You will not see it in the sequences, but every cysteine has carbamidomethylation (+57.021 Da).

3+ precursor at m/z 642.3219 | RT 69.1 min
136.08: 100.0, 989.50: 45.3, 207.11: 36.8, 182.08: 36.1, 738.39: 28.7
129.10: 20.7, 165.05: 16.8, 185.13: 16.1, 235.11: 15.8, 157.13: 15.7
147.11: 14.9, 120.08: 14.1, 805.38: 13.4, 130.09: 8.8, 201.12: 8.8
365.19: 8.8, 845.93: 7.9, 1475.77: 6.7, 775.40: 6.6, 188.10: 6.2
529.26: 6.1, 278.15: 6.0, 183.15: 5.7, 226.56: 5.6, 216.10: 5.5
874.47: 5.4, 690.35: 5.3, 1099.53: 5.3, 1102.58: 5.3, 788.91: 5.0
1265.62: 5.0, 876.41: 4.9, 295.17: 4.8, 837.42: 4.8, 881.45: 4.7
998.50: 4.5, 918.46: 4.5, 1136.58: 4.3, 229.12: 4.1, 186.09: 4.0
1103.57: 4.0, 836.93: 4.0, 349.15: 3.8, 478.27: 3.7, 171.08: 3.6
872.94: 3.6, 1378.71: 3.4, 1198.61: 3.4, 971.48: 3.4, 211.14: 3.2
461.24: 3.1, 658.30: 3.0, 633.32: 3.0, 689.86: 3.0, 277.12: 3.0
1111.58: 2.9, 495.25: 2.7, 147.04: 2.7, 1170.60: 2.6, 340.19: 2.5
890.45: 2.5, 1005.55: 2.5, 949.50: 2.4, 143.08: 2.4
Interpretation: YANTPLEMERIEISMK (prob. 99%)
Modifications: none
Theoretical neutral mass: 1923.9434 Da
Precursor error: +0.2 ppm
Bonds covered: 12 of 15
From protein: Cell division protein FtsA (Ferpe_0379, H9UAH6)
Residues: 222-237
Neutral mass: 1923.944 Da
Specificity: one end was not made by the enzyme
Annotated peaks: 129.10 y1-H2O, 130.09 y1-NH3, 136.08 Imm-Y, 147.11 y1, 183.15 internal-PL-CO, 186.09 internal-AN, 188.10 internal-NT-CO, 201.12 internal-IS, 207.11 a2, 211.14 internal-PL, 216.10 internal-NT, 235.11 b2, 278.15 y2, 340.19 internal-PLE, 349.15 b3, 365.19 y3, 461.24 y4-NH3, 478.27 y4, 633.32 y10++, 689.86 y11++, 738.39 y12++, 788.91 y13++, 836.93 y14-H2O++, 837.42 y14-NH3++, 845.93 y14++, 872.94 y15-NH3++, 881.45 y15++, 1005.55 y8, 1136.58 y9, 1265.62 y10, 1378.71 y11, 1475.77 y12

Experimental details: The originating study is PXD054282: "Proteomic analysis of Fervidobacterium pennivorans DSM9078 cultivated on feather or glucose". The sample derives from Fervidobacterium pennivorans DSM 9078. Sample details: strain: DSM 9078; genome: CP003260. Peptides were produced with trypsin as the protease. Mass spectrometer: Orbitrap Exploris 480.